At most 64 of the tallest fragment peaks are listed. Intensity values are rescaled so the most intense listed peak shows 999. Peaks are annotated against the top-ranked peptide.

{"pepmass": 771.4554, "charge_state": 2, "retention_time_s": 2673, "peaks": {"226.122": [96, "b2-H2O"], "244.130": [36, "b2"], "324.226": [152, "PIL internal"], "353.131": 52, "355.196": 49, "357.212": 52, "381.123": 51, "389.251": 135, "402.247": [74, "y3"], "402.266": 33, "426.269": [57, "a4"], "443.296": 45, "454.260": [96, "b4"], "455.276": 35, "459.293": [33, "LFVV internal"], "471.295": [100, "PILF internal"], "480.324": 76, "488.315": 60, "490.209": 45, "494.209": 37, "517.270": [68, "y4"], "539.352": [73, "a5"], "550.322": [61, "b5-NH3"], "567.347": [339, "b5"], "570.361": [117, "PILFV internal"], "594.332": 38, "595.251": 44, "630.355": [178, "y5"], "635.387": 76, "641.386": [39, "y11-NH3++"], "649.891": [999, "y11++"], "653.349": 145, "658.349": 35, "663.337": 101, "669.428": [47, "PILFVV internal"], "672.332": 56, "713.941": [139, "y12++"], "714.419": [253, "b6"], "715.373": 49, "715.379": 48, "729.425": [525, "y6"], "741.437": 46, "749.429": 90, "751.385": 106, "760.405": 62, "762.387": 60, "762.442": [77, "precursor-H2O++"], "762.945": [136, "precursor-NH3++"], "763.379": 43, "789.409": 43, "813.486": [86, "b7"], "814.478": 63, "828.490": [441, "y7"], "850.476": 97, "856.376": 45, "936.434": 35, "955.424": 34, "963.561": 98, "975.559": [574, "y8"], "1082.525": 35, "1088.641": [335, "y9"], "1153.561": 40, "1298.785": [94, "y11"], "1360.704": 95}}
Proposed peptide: DKPILFVVIDNLR
Confidence: 99%
Next best: n/a
Modifications: none
Precursor error: -1.0 ppm
Share of listed intensity explained: 70%
Bonds covered: 9 of 12
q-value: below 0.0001
Residues whose order the peaks leave open: P3-I4, N11-R13

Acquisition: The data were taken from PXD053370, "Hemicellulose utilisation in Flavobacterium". Species: Flavobacterium sp. F52. The sample: material: whole cells; medium: minimal A medium with glucose. The proteins had been digested by trypsin. Spectra from Orbitrap Fusion.